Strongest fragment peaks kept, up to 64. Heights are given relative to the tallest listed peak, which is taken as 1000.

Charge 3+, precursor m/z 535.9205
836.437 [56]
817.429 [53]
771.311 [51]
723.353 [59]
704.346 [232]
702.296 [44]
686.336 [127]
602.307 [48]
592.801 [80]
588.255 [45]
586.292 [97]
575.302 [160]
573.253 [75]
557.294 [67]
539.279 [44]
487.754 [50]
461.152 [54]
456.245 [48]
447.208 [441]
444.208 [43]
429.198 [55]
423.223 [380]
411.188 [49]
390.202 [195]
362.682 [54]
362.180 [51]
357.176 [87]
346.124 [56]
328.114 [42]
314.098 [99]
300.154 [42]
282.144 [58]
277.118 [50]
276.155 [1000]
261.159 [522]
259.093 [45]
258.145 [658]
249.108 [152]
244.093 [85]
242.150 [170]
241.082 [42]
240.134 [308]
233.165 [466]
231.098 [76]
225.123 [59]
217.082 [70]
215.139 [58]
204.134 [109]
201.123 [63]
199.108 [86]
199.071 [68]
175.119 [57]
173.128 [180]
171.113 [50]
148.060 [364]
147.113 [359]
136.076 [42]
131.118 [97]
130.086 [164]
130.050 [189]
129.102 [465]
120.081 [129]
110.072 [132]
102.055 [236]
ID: LQDSEESIEKPTTE
Confidence: secure, 99%
Modified residues: none | Elemental formula: C66H108N16O30 | Calculated monoisotopic mass: 1604.7417 Da | Error: -1.3 ppm | Cleavages seen: 11 of 13 | Measured neutral mass: 1604.740 Da | Order not fixed by the main ion series: L1-Q2, P11-T12
Marked peaks: E immonium at 102.055 | y1-H2O+ at 130.050 | y1+ at 148.060 | b2-NH3+ at 225.123 | y2-H2O+ at 231.098 | b2+ at 242.150 | y2+ at 249.108 | int PTT-H2O at 282.144 | int PTT at 300.154 | int SEE-H2O at 328.114 | int SEE at 346.124 | b3+ at 357.176 | y4-H2O+ at 429.198 | b4+ at 444.208 | y4+ at 447.208 | int EKPT at 456.245 | int DSEE at 461.152 | y5-H2O+ at 557.294 | b5+ at 573.253 | y5+ at 575.302 | y6-H2O+ at 686.336 | b6+ at 702.296 | y6+ at 704.346 | b7-H2O+ at 771.311 | y7+ at 817.429

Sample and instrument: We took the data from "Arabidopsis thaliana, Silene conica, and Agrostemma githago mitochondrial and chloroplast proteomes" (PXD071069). Conditions of this sample: organism: Arabidopsis thaliana; strain: Col-0; material: purified chloroplasts from rosette leaves; time: about 9 weeks after sowing; medium: potting mix, short day (10 h light); extract: PreOmics iST lysis, S-trap tryptic digest. The protease here was trypsin. Instrument used: Q Exactive HF. Fragmentation used: HCD.